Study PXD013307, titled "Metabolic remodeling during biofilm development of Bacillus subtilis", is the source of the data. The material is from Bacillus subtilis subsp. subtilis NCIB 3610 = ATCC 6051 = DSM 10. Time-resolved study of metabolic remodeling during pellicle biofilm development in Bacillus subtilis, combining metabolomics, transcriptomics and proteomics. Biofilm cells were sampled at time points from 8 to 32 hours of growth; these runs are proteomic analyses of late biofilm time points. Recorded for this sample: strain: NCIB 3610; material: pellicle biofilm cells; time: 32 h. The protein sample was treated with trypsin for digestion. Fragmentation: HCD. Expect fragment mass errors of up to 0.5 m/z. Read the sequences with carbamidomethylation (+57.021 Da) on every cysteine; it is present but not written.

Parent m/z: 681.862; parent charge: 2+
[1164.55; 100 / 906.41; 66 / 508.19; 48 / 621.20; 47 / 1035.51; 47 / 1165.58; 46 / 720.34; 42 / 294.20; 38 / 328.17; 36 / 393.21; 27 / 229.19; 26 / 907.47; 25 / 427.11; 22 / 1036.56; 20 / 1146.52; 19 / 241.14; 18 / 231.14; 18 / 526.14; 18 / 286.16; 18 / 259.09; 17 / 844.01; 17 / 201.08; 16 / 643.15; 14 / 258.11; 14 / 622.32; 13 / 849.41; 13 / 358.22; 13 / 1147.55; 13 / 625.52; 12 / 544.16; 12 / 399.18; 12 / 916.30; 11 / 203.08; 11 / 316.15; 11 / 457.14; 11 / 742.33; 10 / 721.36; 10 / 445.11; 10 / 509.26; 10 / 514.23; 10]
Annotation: [(1164.55, "y10"), (906.41, "y8"), (508.19, "y4"), (621.20, "y5"), (1035.51, "y9"), (1165.58, "y10 iso1"), (720.34, "y6"), (294.20, "y2"), (328.17, "b3"), (393.21, "y3"), (907.47, "y8 iso1"), (1036.56, "y9 iso1"), (1146.52, "y10-H2O"), (643.15, "b6"), (622.32, "y5 iso1"), (849.41, "y7"), (1147.55, "y10-H2O iso1"), (457.14, "b4"), (742.33, "b7"), (721.36, "y6 iso1"), (509.26, "y4 iso1"), (514.23, "b5")]
Call: VVEEGEVLDVFK
How sure: 99%
Not ruled out: none
Modified residues: none | Elemental formula: C62H99N13O21 | Theoretical neutral mass: 1361.7078 Da | Backbone bonds with an ion: 9 of 11 | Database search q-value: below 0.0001 | From protein: Methionine import ATP-binding protein MetN (metN, O32169) | Location: 219-230 | Protein's organism: Bacillus subtilis | Precursor neutral mass: 1361.709 Da